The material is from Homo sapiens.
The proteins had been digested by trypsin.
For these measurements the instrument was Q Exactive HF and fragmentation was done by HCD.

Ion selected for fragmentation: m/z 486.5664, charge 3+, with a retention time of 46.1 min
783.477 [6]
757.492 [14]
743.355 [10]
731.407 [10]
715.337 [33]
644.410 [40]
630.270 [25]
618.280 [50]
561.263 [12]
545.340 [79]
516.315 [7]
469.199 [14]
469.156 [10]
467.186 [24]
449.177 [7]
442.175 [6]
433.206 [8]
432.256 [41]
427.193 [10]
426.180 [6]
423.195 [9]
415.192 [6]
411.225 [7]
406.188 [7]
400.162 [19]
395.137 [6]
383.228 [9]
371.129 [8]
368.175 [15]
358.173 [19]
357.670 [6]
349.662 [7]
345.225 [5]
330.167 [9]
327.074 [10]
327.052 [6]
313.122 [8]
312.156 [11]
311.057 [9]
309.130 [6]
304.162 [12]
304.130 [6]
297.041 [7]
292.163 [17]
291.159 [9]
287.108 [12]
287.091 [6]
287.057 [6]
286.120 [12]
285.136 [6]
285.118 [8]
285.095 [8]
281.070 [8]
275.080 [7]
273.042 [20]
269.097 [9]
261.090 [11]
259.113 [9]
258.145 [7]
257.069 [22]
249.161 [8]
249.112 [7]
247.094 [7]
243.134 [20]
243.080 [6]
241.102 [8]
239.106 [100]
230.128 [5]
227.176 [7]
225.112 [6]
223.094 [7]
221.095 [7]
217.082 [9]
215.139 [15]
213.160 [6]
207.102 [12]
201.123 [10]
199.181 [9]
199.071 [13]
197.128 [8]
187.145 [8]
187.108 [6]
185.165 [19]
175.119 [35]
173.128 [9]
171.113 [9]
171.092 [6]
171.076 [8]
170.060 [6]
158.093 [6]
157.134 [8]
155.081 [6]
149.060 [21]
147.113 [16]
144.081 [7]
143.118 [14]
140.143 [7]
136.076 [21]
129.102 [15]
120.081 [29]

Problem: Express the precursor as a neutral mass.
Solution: Subtract 1.00728 from the m/z and multiply the result by 3: 1456.677 Da.

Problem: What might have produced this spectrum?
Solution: MVHFDLPGQEER
Conf.: confident

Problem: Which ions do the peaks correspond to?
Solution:
- 618.280: y5
- 175.119: y1
- 715.337: y6
- 120.081: imm F
- 630.270: b5
- 358.173: y6²⁺
- 400.162: int. HFD
- 368.175: b3
- 561.263: y4
- 304.162: y2
- 743.355: b6
- 433.206: y3
- 349.662: y6-NH3²⁺
- 415.192: y3-H2O
- 158.093: y1-NH3

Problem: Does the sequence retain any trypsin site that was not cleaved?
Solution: No, none.

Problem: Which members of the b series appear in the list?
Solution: b3, b5 and b6.

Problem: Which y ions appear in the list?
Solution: y1, y2, y3, y4, y5 and y6.